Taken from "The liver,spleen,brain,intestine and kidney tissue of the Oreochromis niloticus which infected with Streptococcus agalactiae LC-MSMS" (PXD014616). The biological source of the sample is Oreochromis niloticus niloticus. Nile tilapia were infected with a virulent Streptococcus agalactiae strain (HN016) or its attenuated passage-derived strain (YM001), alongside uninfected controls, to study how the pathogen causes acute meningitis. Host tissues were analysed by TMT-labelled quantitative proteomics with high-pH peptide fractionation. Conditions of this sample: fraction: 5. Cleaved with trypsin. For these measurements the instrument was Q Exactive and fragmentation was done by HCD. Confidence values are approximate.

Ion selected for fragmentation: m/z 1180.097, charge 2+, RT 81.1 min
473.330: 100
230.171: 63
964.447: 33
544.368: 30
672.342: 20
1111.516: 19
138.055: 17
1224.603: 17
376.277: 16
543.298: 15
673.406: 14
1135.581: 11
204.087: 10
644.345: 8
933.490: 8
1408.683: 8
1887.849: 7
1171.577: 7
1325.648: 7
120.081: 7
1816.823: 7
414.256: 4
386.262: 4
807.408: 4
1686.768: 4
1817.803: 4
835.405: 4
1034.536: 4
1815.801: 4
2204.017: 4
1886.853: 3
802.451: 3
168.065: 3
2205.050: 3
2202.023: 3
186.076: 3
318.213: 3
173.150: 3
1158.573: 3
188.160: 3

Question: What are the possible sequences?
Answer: [TMT6plex]-PSEEYEFLTTMEEAPK[TMT6plex], high

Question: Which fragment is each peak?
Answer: imm. F = 120.081, intact tag = 230.171, y1 = 376.277, a2 = 386.262, b2 = 414.256, y2 = 473.330, b3 = 543.298, y3 = 544.368, a4 = 644.345, b4 = 672.342, y4 = 673.406, y5 = 802.451, a5 = 807.408, b5 = 835.405, y6 = 933.490, b6 = 964.447, y7 = 1034.536, b7 = 1111.516, y8 = 1135.581, parent-NH3^2 = 1171.577, b8 = 1224.603, b9 = 1325.648, b10-H2O = 1408.683, b12 = 1686.768, b14 = 1886.853, b14 iso1 = 1887.849

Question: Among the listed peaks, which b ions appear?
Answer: b2, b3, b4, b5, b6, b7, b8, b9, b12 and b14.

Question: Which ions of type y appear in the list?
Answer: y1, y2, y3, y4, y5, y6, y7 and y8.

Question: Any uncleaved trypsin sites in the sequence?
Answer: Zero.

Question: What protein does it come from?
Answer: Rho GDP-dissociation inhibitor 1 (ARHGDIA, A0A669ESU4), residues 154 to 169.